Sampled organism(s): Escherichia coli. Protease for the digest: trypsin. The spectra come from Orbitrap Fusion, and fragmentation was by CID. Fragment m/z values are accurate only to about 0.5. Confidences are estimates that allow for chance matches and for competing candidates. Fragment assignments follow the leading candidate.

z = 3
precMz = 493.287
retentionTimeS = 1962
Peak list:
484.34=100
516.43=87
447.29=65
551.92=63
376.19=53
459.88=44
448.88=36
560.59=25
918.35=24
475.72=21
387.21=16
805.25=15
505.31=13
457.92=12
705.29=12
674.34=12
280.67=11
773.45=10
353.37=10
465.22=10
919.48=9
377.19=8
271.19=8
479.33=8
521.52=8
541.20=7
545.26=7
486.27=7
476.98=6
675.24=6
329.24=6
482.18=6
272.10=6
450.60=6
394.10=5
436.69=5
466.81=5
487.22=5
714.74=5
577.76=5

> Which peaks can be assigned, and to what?
376.19  y1
447.29  y2
280.67  y3^2
560.59  y8^2
805.25  b5
918.35  b6
459.88  b6^2
516.43  b7^2
551.92  b8^2
394.10  b5-H2O^2
450.60  b6-H2O^2
377.19  y1 iso1
919.48  b6 iso1

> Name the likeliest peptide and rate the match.
[+229.1629]-EEMGEILAK[+229.1629]
Chance of being right: 98%

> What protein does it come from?
Signal recognition particle receptor FtsY (ftsY, P10121), residues 273 to 281.

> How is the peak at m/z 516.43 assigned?
The peak at m/z 516.43 is assigned to b7^2, which represents the first 7 residues (EEMGEIL), charge 2+.

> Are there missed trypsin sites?
None present.

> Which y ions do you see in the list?
y1, y2, y3 and y8.